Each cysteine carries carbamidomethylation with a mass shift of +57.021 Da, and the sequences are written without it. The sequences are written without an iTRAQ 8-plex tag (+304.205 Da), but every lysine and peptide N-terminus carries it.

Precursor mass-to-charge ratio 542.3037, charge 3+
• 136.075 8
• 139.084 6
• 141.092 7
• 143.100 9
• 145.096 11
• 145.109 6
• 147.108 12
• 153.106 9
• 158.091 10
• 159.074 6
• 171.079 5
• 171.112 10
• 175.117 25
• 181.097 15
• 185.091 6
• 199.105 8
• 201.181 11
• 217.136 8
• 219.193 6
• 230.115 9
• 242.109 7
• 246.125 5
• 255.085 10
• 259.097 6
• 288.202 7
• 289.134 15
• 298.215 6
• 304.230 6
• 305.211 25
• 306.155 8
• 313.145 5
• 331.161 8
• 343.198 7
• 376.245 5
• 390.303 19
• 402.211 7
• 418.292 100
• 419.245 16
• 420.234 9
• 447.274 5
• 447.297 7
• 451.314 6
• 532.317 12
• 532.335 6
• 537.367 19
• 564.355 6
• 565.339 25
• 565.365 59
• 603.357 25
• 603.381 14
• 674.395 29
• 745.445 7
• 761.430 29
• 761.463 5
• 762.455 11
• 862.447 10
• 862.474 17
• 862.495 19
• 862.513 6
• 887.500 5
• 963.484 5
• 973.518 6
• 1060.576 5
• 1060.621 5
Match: IFPTTSAAILMR
Assignment confidence: 99%
PTMs: only the fixed ones
Formula: C67[13C]7H125N18[15N]O19S
Calculated mass: 1623.9325 Da
Backbone bonds with an ion: 10 of 11
Measured neutral mass: 1623.889 Da
Order not fixed by the main ion series: P3-T4
Peaks accounted for:
• 136.075 8 = ?
• 139.084 6 = ?
• 141.092 7 = ?
• 143.100 9 = ?
• 145.096 11 = ?
• 145.109 6 = ?
• 147.108 12 = ?
• 153.106 9 = ?
• 158.091 10 = y1-NH3
• 159.074 6 = int(SA)
• 171.079 5 = ?
• 171.112 10 = int(PT-CO)
• 175.117 25 = y1
• 181.097 15 = int(PT-H2O)
• 185.091 6 = ?
• 199.105 8 = int(PT)
• 201.181 11 = ?
• 217.136 8 = ?
• 219.193 6 = ?
• 230.115 9 = ?
• 242.109 7 = ?
• 246.125 5 = ?
• 255.085 10 = ?
• 259.097 6 = ?
• 288.202 7 = ?
• 289.134 15 = y2-NH3
• 298.215 6 = ?
• 304.230 6 = ?
• 305.211 25 = cleaved tag
• 306.155 8 = y2
• 313.145 5 = ?
• 331.161 8 = int(TSAA)
• 343.198 7 = ?
• 376.245 5 = ?
• 390.303 19 = a1
• 402.211 7 = y3-NH3
• 418.292 100 = b1
• 419.245 16 = y3
• 420.234 9 = ?
• 447.274 5 = ?
• 447.297 7 = ?
• 451.314 6 = ?
• 532.317 12 = ?
• 532.335 6 = y4
• 537.367 19 = a2
• 564.355 6 = ?
• 565.339 25 = ?
• 565.365 59 = b2
• 603.357 25 = y5
• 603.381 14 = ?
• 674.395 29 = y6
• 745.445 7 = b4-H2O
• 761.430 29 = y7
• 761.463 5 = ?
• 762.455 11 = ?
• 862.447 10 = ?
• 862.474 17 = y8
• 862.495 19 = ?
• 862.513 6 = ?
• 887.500 5 = ?
• 963.484 5 = ?
• 973.518 6 = ?
• 1060.576 5 = y10
• 1060.621 5 = ?

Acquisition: Sampled organism(s): Arachis hypogaea. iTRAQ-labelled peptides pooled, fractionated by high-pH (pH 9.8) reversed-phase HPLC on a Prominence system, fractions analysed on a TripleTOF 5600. The sample: run type: fraction series; material: shell; extract: high-pH reversed-phase peptide fraction; itraq channels: mixed treatment conditions. The peptides come from proteins digested with trypsin. Run on TripleTOF 5600.